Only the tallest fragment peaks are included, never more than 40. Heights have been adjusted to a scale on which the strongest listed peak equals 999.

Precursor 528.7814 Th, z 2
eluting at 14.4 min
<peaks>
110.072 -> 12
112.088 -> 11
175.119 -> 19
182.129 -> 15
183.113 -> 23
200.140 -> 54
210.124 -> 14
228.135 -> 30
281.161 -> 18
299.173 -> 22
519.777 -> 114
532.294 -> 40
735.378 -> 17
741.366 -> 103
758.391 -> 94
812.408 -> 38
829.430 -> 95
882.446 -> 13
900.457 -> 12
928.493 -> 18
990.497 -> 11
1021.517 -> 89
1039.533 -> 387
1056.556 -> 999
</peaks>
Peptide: QVAPESRNR 99%
Monoisotopic mass: 1055.5472 Da | Error: +1.0 ppm | Share of listed intensity explained: 75% | Species: Homo sapiens | Precursor neutral mass: 1055.548 Da | Stretches of unproven order: P4-E5, S6-N8
Annotation: R-NH3 immonium at 112.088; y1+ at 175.119; a2+ at 200.140; b2-H2O+ at 210.124; b2+ at 228.135; b3-H2O+ at 281.161; b3+ at 299.173; precursor-H2O++ at 519.777; y4+ at 532.294; y6-NH3+ at 741.366; y6+ at 758.391; y7-NH3+ at 812.408; y7+ at 829.430; b8+ at 882.446; y8+ at 928.493; precursor+ at 1056.556

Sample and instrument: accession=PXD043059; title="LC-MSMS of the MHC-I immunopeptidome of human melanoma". The origin of the sample is Homo sapiens. Protease digestion: not performed. Instrument: orbitrap.